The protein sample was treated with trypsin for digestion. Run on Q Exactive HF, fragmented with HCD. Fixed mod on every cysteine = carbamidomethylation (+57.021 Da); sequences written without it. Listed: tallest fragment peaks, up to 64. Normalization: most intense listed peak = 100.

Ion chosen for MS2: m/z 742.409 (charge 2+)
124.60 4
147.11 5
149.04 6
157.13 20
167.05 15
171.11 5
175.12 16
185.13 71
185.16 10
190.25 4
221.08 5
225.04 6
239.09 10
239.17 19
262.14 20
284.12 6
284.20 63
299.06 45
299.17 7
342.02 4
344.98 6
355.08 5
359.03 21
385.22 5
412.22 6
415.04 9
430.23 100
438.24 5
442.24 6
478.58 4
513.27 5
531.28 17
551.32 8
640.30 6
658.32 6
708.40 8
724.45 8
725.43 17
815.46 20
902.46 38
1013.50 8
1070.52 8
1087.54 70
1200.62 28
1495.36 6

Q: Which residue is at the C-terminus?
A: K, lysine.

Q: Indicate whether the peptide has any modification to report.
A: Modifications to report: none.

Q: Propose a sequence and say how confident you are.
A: IAVIGQSGNLTPADK (confidence 0.99)

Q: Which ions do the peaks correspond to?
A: 147.11 is y1+; 262.14 is y2+; 430.23 is y4+; 531.28 is y5+; 902.46 is y9+; 1087.54 is y11+; 1200.62 is y12+; 185.13 is b2+; 284.20 is b3+; 412.22 is y4-H2O+; 513.27 is y5-H2O+; 708.40 is b8-H2O+; 157.13 is a2+; 171.11 is internal-AV; 284.12 is internal-PAD; 299.17 is internal-IGQ